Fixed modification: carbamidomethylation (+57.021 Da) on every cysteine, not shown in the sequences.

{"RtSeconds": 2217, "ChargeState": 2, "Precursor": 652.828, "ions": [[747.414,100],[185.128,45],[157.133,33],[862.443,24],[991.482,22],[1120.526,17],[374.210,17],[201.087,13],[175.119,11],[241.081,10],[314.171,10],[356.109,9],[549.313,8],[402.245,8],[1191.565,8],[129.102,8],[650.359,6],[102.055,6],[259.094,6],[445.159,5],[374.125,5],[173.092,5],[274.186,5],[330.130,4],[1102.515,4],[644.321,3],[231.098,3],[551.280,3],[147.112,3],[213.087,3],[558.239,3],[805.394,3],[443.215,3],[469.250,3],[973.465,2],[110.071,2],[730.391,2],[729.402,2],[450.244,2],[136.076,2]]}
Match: LAEEDPTFQVR, 0.99
Monoisotopic mass: 1303.6408 Da
Protein match: Elongation factor G (fusA, Q0RRS4)
Species: Frankia alni
Neutral mass: 1303.641 Da
Peaks accounted for:
175.12: y1
274.19: y2
402.25: y3
549.31: y4
650.36: y5
747.41: y6
374.21: y6^2
862.44: y7
991.48: y8
1120.53: y9
1191.57: y10
185.13: b2
314.17: b3
443.22: b4
558.24: b5
729.40: y6-H2O
730.39: y6-NH3
973.47: y8-H2O
1102.52: y9-H2O
157.13: a2
173.09: internal AE-CO
201.09: internal AE
213.09: internal DP
231.10: internal EE-CO
241.08: internal EE-H2O
259.09: internal EE
330.13: internal AEE
102.06: immonium E

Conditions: Sample species: Frankia alni. Sample details: strain: ACN14a. Digestion enzyme: trypsin. Instrument: Q Exactive HF.